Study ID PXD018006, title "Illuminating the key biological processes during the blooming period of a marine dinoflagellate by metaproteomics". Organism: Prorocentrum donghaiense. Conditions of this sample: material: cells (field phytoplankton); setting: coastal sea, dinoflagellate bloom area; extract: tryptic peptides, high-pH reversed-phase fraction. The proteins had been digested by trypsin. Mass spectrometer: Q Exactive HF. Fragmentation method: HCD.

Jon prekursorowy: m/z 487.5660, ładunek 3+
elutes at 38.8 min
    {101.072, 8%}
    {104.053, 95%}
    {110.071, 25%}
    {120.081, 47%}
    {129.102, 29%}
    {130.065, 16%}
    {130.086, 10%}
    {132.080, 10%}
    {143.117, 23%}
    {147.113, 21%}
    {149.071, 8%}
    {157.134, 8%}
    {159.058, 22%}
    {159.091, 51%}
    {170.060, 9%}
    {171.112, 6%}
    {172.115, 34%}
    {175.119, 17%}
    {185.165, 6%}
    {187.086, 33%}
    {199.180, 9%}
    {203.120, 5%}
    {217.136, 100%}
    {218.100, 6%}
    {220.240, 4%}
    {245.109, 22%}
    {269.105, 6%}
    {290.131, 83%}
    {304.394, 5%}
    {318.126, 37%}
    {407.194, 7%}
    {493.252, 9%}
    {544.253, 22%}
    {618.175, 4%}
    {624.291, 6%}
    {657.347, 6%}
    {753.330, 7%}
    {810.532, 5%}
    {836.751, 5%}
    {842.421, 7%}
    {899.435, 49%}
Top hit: MWMIGGQIHMEK (confidence 99%)
Chemical formula: C64H101N17O16S3
Theoretical neutral mass: 1459.6774 Da
Share of listed intensity explained: 55%
Neutral mass: 1459.676 Da
Matched peaks: 101.072 [Imm-Q], 104.053 [Imm-M], 110.071 [Imm-H], 129.102 [y1-18], 130.086 [y1-17], 143.117 [int IG-28], 147.113 [y1], 159.091 [Imm-W], 171.112 [int IG], 269.105 [int HM], 290.131 [a2], 318.126 [b2], 407.194 [y3], 544.253 [y4], 657.347 [y5], 842.421 [y7], 899.435 [y8]